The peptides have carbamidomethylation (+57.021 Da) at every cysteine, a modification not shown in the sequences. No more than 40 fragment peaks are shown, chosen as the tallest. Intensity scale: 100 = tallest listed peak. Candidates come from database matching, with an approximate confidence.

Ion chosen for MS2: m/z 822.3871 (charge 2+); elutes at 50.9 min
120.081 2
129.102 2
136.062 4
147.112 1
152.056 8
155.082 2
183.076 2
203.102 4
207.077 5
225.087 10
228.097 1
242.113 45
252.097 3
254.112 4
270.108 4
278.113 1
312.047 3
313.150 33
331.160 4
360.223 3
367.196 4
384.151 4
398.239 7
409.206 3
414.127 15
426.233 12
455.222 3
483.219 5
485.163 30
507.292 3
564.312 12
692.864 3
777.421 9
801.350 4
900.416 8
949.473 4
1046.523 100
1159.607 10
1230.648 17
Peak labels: no assignments
Match: no reliable match
Observed mass: 1642.760 Da

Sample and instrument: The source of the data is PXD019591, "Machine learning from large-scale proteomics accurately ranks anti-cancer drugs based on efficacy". The specimen is from Homo sapiens. Sample conditions: material: cancer cell line. Proteins were proteolysed with trypsin. The peptides were measured on Q Exactive Plus.